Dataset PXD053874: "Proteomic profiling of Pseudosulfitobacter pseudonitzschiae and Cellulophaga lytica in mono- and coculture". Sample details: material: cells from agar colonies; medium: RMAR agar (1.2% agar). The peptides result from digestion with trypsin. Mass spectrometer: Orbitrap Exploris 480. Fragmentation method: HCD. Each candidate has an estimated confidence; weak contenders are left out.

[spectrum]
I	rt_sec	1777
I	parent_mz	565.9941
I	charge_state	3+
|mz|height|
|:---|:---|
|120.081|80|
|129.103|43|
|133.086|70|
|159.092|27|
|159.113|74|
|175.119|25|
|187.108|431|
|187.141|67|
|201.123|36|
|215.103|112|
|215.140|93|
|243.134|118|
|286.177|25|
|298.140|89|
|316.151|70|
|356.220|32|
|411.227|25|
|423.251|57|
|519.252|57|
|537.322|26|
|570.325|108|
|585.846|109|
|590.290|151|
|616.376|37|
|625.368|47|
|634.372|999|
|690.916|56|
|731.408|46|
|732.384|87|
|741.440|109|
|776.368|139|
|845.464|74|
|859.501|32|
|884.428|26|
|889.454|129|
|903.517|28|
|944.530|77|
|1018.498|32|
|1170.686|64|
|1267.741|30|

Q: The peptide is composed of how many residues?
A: A total of 15 residues.

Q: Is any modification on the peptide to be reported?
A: No, nothing to report.

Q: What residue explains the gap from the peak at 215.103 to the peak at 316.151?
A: That is a gap of 101.048, so it matches threonine (T) (residue mass 101.048).

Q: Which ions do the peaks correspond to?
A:
  616.376 y5
  731.408 y6 +D
  859.501 y7 +K
  537.322 y9 2+ +TI
  1170.686 y10 +P
  585.846 y10 2+
  1267.741 y11 +P
  634.372 y11 2+
  690.916 y12 2+ +L
  741.440 y13 2+ +T
  215.103 b2 +DV
  316.151 b3 +T
  129.103 y1-H2O
  625.368 y11-H2O 2+
  298.140 b3-H2O
  411.227 b4-H2O
  187.108 a2
  201.123 internal VT
  215.140 internal TL
  243.134 internal IE

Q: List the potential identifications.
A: DVTLPPTIKDAIERK (prob. 99%)

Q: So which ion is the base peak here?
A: The peak at m/z 634.372 is the ion y11 2+, which here means the last 11 residues (PPTIKDAIERK), charge 2+.

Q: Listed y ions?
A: y5, y6, y7, y9, y10, y11, y12 and y13.